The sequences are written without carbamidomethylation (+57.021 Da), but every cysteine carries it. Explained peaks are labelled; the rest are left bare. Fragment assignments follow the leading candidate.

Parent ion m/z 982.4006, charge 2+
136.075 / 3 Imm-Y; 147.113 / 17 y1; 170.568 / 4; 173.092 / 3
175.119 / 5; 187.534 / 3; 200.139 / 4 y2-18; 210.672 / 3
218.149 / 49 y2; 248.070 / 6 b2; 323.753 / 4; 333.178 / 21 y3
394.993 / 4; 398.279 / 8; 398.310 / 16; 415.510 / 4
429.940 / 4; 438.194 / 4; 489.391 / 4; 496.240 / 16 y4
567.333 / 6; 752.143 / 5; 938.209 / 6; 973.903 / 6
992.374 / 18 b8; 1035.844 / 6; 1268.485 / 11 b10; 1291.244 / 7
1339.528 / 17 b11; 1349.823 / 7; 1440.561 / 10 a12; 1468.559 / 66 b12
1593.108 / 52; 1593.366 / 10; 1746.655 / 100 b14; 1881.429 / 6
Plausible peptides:
  SCSQEERDEFAEYDAK	99%
Mods: only the fixed ones | Formula: C80H118N22O34S | Theoretical neutral mass: 1962.7902 Da | Matched intensity: 66% | Backbone bonds with an ion: 8 of 15 | From protein: Phosphomannomutase (G4VLR0) | Observed mass: 1962.787 Da | Residues whose order the peaks leave open: S1-C2, S3-D8, E9-F10

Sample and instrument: This sample is of Schistosoma mansoni origin. Reanalysis of shotgun proteomics data from dissected esophageal fragments of adult Schistosoma mansoni worms, aimed at characterising esophageal gland proteins (such as MEG proteins) as potential vaccine antigens. The original design compared esophageal fragments with the posterior male body as a reference proteome. The sample: material: esophageal fragment of adult worm; time: adult, 45 days after mouse infection. Digested with trypsin. Analysis was carried out on Q Exactive HF.